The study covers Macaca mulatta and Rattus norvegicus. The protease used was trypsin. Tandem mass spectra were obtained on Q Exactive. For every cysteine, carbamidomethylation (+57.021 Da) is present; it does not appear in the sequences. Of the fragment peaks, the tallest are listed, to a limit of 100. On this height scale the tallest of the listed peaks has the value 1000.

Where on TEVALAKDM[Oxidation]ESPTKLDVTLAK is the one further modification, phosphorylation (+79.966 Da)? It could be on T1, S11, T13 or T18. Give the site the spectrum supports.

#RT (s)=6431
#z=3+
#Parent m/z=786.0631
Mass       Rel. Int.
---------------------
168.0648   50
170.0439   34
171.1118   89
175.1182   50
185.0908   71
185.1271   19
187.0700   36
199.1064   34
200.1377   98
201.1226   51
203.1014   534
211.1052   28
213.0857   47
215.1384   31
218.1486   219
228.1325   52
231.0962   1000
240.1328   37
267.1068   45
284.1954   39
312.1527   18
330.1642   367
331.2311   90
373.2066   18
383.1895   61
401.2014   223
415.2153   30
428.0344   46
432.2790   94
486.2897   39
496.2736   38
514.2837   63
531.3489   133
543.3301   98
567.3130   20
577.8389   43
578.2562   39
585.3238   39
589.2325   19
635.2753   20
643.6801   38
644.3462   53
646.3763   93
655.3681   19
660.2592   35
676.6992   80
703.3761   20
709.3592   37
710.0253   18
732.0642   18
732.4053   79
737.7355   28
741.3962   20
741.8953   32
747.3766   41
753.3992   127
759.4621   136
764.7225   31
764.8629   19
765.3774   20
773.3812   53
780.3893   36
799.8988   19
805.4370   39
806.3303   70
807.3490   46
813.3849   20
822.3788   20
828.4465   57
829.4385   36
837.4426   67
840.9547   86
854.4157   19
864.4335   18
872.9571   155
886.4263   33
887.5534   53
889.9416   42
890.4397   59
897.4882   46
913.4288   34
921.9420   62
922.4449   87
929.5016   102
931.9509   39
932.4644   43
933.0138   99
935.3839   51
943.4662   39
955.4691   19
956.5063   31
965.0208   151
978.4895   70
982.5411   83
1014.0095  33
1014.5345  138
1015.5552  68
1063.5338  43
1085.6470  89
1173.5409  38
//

The site is S11: TEVALAKDM[Oxidation]ES[Phospho]PTKLDVTLAK. y10++ at 543.3301 and y10 at 1085.6470 can be explained by S11 but not by T13. The site that agrees with y5 at 531.3489, y10++ at 543.3301 and y7 at 759.4621 is S11 and not T18. A modification at S11 accounts for b2 at 231.0962, b3 at 330.1642 and b4 at 401.2014, whereas one at T1 does not.

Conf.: high
Fragment matches:
171.1118  int. VA
185.1271  int. AL
199.1064  int. PT
200.1377  y2-H2O
201.1226  y2-NH3
203.1014  a2
213.0857  b2-H2O
215.1384  int. TL
218.1486  y2
231.0962  b2
284.1954  int. VAL
312.1527  b3-H2O
330.1642  b3
331.2311  y3
373.2066  a4
383.1895  b4-H2O
401.2014  b4
432.2790  y4
486.2897  y9-NH3++
496.2736  b5-H2O
514.2837  b5
531.3489  y5
543.3301  y10++
567.3130  b6-H2O
577.8389  y11-H3PO4++
585.3238  b6
646.3763  y6
709.3592  y19+++
753.3992  precursor-H3PO4+++
759.4621  y7
764.7225  precursor-CH4SO+++
764.8629  y13++
773.3812  y14-H3PO4++
780.3893  precursor-NH3+++
813.3849  y14-H2O++
822.3788  y14++
828.4465  b8
837.4426  y15-H3PO4++
864.4335  b16-H3PO4++
872.9571  y16-H3PO4++
886.4263  y15++
887.5534  y8
889.9416  y16-CH4SO++
890.4397  y16-CH4SO++ 13C
913.4288  b16++
921.9420  y16++
922.4449  y16++ 13C
929.5016  y17-H3PO4++
965.0208  y18-H3PO4++
978.4895  y17++
1014.0095  y18++
1014.5345  y19-H3PO4++
1063.5338  y19++
1085.6470  y10
1173.5409  b11-H3PO4